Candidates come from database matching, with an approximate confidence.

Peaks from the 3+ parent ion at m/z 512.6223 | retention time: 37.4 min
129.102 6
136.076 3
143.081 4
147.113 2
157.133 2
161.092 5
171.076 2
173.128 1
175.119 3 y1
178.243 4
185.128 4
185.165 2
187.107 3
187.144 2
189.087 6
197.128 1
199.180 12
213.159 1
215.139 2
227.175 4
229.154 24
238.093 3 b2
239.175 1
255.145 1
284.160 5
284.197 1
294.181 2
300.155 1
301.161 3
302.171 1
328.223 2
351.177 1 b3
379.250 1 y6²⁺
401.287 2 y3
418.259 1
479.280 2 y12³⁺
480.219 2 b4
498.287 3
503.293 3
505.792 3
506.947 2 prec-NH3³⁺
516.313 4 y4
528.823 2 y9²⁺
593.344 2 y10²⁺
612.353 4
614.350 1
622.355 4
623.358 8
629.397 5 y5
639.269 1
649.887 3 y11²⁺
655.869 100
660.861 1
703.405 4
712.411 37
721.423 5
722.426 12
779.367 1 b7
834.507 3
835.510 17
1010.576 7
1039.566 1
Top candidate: [+43.0058]-GHLEIGEKLDIIR
ID confidence: possible, 40%
Runners-up: n/a
Precursor neutral mass: 1534.845 Da

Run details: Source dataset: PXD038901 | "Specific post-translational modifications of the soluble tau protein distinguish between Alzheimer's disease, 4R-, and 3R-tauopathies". Species: Homo sapiens. Experimental condition: material: post mortem brain cortex. Digestion of the proteins employed trypsin. The measurements used Orbitrap Fusion Lumos as the mass spectrometer and HCD for fragmentation.